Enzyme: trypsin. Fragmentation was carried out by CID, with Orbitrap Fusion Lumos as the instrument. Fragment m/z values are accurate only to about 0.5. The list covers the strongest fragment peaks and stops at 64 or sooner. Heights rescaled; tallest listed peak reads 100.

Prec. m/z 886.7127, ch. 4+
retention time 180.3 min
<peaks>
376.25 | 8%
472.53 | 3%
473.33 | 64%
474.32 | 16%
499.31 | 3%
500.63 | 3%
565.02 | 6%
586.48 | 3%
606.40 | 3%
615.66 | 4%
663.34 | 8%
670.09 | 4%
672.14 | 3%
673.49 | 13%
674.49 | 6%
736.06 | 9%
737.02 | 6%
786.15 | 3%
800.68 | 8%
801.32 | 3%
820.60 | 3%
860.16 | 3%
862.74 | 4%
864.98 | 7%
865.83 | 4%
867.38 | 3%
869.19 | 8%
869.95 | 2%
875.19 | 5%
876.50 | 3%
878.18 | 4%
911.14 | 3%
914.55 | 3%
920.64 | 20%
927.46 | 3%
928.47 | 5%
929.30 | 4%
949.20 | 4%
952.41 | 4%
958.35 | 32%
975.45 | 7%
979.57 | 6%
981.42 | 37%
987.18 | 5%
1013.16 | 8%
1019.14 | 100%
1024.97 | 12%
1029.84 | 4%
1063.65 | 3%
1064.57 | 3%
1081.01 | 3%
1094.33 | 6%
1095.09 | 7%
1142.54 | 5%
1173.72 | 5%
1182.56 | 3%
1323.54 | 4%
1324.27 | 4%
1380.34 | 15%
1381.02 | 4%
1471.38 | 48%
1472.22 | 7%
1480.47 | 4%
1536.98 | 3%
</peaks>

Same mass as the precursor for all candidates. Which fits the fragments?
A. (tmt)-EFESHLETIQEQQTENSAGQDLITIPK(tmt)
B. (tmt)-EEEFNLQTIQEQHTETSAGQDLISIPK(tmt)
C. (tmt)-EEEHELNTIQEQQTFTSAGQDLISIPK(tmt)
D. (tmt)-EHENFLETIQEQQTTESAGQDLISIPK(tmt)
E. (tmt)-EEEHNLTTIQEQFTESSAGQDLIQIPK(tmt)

(tmt)-EHENFLETIQEQQTTESAGQDLISIPK(tmt), option D.

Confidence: 99%
What each peak is: y1+ (376.25) | y2+ (473.33) | y3+ (586.48) | y4+ (673.49) | b10++ (736.06) | b13++ (928.47) | b6-H2O+ (981.42) | y2+ 13C (474.32) | y4+ 13C (674.49)